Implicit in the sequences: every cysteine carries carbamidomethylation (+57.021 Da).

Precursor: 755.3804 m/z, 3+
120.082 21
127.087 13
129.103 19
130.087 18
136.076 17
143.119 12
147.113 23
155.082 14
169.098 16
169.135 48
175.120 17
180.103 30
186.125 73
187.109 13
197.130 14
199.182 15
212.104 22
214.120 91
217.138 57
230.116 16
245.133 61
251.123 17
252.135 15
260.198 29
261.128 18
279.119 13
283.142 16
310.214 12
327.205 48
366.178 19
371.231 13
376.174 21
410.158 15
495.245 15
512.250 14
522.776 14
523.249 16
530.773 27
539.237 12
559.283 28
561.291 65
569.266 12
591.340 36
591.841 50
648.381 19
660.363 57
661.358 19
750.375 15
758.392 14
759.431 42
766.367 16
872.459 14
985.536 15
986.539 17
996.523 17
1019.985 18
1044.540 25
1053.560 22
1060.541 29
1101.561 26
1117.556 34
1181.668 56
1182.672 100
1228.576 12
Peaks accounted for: 147.113 y1; 260.198 y2; 561.291 y5; 660.363 y6; 759.431 y7; 1060.541 y10; 530.773 y10²⁺; 1117.556 y11; 559.283 y11²⁺; 245.133 b2; 376.174 b3; 523.249 b4; 750.375 b7; 129.103 y1-H2O; 130.087 y1-NH3; 371.231 y3-H2O; 1053.560 y11-CH4SO; 217.138 a2; 495.245 a4; 212.104 internal GGP; 283.142 internal QGP; 410.158 internal MMF; 120.082 imm. F
Call: IMMFIGGPATQGPGM(ox)VVGDELK
Match confidence: 95%
PTMs: oxidation on M15
Error: +6.3 ppm
Intensity explained: 39%
Observed mass: 2263.119 Da
Order not fixed by the main ion series: I1-M2, I5-G7, P8-Q11, P13-M15, G18-E20

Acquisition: The sample comes from Homo sapiens. Sample details: method: Q Exactive, LC-MS/MS. The digesting enzyme was trypsin. The technique used to fragment the peptides was HCD.